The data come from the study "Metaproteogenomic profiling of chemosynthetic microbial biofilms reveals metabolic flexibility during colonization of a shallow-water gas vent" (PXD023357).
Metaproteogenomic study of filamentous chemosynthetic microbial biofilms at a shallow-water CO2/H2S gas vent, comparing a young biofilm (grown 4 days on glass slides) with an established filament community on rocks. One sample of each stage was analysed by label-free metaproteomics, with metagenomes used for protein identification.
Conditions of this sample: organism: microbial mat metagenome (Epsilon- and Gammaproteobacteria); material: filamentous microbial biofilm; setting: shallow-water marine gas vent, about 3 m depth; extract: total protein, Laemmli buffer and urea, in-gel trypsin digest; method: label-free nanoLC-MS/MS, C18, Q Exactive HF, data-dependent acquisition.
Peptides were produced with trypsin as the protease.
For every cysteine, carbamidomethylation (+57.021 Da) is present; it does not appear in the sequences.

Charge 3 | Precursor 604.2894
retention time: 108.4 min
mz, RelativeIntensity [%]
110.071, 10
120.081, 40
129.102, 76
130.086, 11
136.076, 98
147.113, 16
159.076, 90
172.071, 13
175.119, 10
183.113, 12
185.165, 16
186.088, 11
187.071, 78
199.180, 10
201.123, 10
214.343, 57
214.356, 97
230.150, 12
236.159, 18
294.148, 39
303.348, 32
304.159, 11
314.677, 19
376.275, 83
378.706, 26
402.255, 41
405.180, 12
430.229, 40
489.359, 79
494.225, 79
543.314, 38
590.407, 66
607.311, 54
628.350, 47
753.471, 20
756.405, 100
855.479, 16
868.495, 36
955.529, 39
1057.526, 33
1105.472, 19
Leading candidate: DAGNLDKFDEVIAEM(ox)K (prob. 0.90)
Modified residues: oxidation on M15; Chemical formula: C77H123N19O29S; Calculated monoisotopic mass: 1809.8455 Da; Mass error: +0.5 ppm; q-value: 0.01; Observed mass: 1809.846 Da; Stretches of unproven order: D1-A2, G3-E10, A13-E14
Peak annotations: 159.076 [a2] | 494.225 [y4] | 187.071 [b2] | 129.102 [y1-H2O] | 607.311 [y5] | 120.081 [F immonium] | 430.229 [y4-CH4SO] | 294.148 [y2] | 543.314 [y5-CH4SO] | 1105.472 [b10] | 147.113 [y1] | 405.180 [y3-H2O] | 230.150 [y2-CH4SO] | 130.086 [y1-NH3] | 304.159 [y5(2+)]